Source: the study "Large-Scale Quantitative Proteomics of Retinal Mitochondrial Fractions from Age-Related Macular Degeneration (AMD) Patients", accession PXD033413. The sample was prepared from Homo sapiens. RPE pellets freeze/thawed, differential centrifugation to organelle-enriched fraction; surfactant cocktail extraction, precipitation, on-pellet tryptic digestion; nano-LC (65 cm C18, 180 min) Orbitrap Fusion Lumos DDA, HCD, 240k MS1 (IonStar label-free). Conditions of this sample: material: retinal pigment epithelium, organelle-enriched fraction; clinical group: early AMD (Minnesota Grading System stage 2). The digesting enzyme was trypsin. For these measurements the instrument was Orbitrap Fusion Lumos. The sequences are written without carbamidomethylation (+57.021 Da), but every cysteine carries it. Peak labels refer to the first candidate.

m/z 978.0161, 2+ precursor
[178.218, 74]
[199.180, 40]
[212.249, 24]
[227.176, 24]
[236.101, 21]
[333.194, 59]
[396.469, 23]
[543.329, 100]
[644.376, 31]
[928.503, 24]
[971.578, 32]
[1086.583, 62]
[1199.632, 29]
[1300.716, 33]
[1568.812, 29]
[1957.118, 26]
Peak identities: 199.180: a2; 227.176: b2; 333.194: y2; 543.329: y4; 644.376: y5; 1086.583: y9; 1300.716: y11
Leading candidate: LICGPNTIDVEVTPIWK
Match confidence: good, 90%
Modifications: only the fixed ones | Elemental formula: C89H143N21O26S | Calculated monoisotopic mass: 1954.0234 Da | Bond coverage: 6 of 16 | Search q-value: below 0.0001 | Organism: Homo sapiens | Precursor neutral mass: 1954.018 Da | Order not fixed by the main ion series: C3-N6, T7-I8, D9-V12, P14-I15, W16-K17